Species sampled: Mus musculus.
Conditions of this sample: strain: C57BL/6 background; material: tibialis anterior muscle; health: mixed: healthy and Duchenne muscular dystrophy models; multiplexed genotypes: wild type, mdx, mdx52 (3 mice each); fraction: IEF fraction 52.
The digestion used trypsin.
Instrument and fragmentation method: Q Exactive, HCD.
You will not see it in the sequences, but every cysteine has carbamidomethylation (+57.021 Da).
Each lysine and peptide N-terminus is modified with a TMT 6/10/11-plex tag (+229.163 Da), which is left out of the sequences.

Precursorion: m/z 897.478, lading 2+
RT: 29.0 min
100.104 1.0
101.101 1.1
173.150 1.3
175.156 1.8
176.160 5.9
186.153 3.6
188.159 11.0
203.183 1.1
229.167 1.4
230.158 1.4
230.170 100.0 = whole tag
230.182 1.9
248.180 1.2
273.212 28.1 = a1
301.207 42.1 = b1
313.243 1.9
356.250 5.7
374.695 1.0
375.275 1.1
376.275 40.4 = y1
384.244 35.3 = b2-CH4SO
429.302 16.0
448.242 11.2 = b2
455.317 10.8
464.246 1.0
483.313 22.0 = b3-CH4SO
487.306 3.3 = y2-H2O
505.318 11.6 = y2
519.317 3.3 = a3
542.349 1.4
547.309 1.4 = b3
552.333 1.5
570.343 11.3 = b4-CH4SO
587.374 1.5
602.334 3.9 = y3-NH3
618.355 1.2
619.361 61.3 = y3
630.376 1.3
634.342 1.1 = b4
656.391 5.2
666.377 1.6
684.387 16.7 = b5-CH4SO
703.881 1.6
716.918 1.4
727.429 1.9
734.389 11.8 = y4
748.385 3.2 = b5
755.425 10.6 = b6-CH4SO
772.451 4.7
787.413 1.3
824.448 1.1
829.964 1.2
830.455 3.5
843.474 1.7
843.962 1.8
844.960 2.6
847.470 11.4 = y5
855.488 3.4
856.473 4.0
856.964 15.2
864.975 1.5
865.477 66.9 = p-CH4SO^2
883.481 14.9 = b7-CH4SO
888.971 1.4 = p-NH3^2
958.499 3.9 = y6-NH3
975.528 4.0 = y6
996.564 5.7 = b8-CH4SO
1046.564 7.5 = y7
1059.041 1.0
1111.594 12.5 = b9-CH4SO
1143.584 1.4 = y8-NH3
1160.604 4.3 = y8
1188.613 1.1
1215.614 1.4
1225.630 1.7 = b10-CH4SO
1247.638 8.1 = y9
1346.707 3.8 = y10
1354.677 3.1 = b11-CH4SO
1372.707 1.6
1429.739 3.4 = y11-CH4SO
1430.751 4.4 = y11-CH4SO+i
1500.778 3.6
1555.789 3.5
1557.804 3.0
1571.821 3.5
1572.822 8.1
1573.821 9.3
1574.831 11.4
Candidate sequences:
* AM[Oxidation]VSNAQLDNEK, 99%
Chemical formula: C69[13C]8H130N18[15N]2O26S; Share of listed intensity explained: 76%; Cleavages seen: 11 of 11; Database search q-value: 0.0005; Precursor neutral mass: 1792.941 Da; Stretches of unproven order: none